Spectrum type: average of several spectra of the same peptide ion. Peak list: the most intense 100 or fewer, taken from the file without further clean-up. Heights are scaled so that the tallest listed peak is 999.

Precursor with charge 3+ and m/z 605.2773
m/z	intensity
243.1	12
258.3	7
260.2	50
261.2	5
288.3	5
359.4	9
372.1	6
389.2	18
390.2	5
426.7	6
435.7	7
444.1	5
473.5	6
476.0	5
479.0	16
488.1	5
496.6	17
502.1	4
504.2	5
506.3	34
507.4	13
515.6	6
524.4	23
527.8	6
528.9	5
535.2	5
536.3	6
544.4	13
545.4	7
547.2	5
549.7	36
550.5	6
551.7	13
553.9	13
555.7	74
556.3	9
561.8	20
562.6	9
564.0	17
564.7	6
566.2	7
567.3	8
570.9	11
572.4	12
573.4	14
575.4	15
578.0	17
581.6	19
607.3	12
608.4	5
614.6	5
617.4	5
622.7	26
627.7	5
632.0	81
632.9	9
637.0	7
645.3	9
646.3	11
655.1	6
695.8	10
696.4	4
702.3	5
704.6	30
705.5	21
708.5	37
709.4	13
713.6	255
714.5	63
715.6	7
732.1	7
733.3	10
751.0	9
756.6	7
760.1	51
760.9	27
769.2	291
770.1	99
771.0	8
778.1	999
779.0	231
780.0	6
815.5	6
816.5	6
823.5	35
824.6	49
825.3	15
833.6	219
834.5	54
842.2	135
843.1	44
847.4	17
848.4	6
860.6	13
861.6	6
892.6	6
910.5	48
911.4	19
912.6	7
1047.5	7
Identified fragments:
m/z 506.3: y4
m/z 708.5: y6 +TT
m/z 823.5: y7 +D
m/z 910.5: y8 +S
m/z 524.4: y9(2+) +H
m/z 632.0: y11(2+) +TN
m/z 713.6: y12(2+) +Y
m/z 778.1: y13(2+) +E
m/z 842.2: y14(2+) +Q
m/z 260.2: b2 +MQ
m/z 704.6: y12-H2O(2+)
m/z 769.2: y13-H2O(2+)
m/z 833.6: y14-NH3(2+)
m/z 507.4: y4 13C
m/z 709.4: y6 13C
m/z 911.4: y8 13C
Peptide: MQEYTNHSDTTFALR (99%)
Modifications: none; Elemental formula: C77H116N22O27S; Monoisotopic mass: 1812.8101 Da; Intensity explained: 62%; Bond coverage: 9 of 14; Protein's organism: Escherichia coli; Order not shown by the fragments: T5-N6, F12-R15

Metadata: The biological material was derived from Escherichia coli. The fragments were produced by CID. MS2 resolution: low (0.5 m/z tolerance).